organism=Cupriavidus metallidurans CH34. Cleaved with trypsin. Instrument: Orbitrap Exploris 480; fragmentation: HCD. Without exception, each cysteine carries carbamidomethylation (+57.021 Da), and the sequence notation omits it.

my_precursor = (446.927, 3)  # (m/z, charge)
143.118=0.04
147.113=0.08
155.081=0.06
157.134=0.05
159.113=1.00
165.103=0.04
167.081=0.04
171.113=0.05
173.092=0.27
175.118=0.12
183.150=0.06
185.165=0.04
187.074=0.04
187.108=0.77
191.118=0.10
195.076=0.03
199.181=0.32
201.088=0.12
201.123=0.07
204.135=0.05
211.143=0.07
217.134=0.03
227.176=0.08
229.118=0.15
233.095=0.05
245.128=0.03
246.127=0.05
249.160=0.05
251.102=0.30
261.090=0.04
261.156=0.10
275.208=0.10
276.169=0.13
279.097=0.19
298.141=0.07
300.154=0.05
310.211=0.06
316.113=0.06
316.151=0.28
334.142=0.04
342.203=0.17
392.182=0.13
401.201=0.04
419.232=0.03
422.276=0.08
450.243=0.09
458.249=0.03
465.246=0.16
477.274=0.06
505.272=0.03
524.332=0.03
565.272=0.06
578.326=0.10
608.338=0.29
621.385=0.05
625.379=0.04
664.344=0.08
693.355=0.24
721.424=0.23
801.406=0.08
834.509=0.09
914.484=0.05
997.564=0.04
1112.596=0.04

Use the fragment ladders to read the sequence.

The 3+ precursor ion, m/z 446.927, has neutral mass 1337.759 Da.

y series, read from the C-terminus, beginning at water plus a proton (19.018):
y1 147.113: +128.095 = K
y2 275.208: +128.095 = K
y3 422.276: +147.068 = F
y 608.338: +186.062 = tentatively W, or A + D, or E + G, order unknown
y 721.424: +113.086 = L/I
y 834.509: +113.085 = L/I
y 997.564: +163.055 = Y
y 1112.596: +115.032 = D
Taking the last y ion from MH+ leaves 226.17 = possibly L/I + L/I

b series, read from the N-terminus, starting from a proton (1.007):
b2 227.176: +226.169 = possibly L/I + L/I
b3 342.203: +115.027 = D
b4 505.272: +163.069 = Y

So far the sequence reads {226.169}DYLL{186.062}FKK, with masses in place of the unread parts. Leu and Ile weigh the same, so both are written L.

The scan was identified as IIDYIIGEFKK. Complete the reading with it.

226.169: II, 226.168 by calculation
186.062: GE, 186.064 by calculation
The peptide's calculated mass is 1337.759 Da.

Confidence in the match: very high
Marked peaks: y1 at 147.11, y2 at 275.21, y3 at 422.28, y5 at 608.34, y6 at 721.42, y7 at 834.51, y8 at 997.56, y9 at 1112.60, b2 at 227.18, b3 at 342.20, b4 at 505.27, a2 at 199.18, a4 at 477.27, int(IGE) at 300.15, int(GEF) at 334.14, int(IDY) at 392.18
Likely also present: AFQM(+15.99)HPFKPLVLHVDFQR [z=5] - y1 at 175.12, y3 at 450.24, y4 at 565.27, y5 at 664.34, y6 at 801.41, y7 at 914.48